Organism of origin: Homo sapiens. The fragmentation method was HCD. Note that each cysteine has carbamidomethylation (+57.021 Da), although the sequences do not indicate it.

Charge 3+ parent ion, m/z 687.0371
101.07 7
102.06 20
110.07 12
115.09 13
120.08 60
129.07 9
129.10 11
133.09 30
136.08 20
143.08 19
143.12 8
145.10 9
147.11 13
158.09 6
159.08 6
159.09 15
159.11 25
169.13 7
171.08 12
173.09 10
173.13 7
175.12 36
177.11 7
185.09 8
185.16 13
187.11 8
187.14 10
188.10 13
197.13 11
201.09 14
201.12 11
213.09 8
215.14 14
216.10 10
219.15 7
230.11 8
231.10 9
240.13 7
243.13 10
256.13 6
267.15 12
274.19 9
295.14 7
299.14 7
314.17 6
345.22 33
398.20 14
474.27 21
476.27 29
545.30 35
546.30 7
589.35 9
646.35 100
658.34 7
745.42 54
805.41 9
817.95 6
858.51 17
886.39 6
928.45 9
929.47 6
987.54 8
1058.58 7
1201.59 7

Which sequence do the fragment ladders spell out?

The precursor has m/z 687.0371 and charge 3+, which gives a neutral mass of 2058.089 Da.

The y ions, taken from the C-terminus, build up from water plus a proton (19.018):
y1 175.12: +156.10 = R
y2 274.19: +99.07 = V
y3 345.22: +71.03 = A
y4 474.27: +129.05 = E
y5 545.30: +71.03 = A
y6 646.35: +101.05 = T
y7 745.42: +99.07 = V
y8 858.51: +113.09 = L/I
y9 987.54: +129.03 = E
y10 1058.58: +71.04 = A
What remains between the final y ion and the whole peptide (MH+)? 1000.52 = a stretch that the mass alone does not identify

b ions in order from the N-terminus, measured from a proton (1.007):
b2 143.08: +142.07 = maybe A + A
b3 230.11: +87.03 = S
b ion 658.34: +428.23 = a stretch that the mass alone does not identify
b ion 1201.59: +543.25 = a stretch that the mass alone does not identify

Given the precursor mass, the b ion at 658.34 and the y ion at 1058.58 break bonds that are 343.18 apart: a stretch that the mass alone does not identify

The steps fix [gap 142.07]S[gap 428.23][gap 343.18]AELVTAEAVR, where a mass stands for residues that they leave open. Mass does not tell L from I, so L stands for either.

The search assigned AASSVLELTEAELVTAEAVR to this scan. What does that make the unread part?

AA accounts for the 142.07 gap (calc. 142.074).
SVLE accounts for the 428.23 gap (calc. 428.227).
LTE accounts for the 343.18 gap (calc. 343.174).
Its calculated mass is 2058.084 Da, and the precursor gives 2058.089.

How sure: very strong, 99%
Fragment annotation: 102.06 (imm E), 115.09 (a(2)), 143.08 (b(2)), 145.10 (int TA-28), 158.09 (y(1)-17), 159.08 (int AS), 159.11 (int SV-28), 173.09 (int TA), 173.13 (int VT-28), 175.12 (y(1)), 187.11 (int SV), 187.14 (int LT-28), 197.13 (int LT-18), 201.09 (int EA), 201.12 (int VT), 213.09 (int TE-18), 215.14 (int LT), 230.11 (b(3)), 231.10 (int TE), 243.13 (int LE), 274.19 (y(2)), 299.14 (b(4)-18), 314.17 (int AEL), 345.22 (y(3)), 398.20 (b(5)-18), 474.27 (y(4)), 545.30 (y(5)), 646.35 (y(6)), 658.34 (b(7)), 745.42 (y(7)), 858.51 (y(8)), 987.54 (y(9)), 1058.58 (y(10)), 1201.59 (b(12))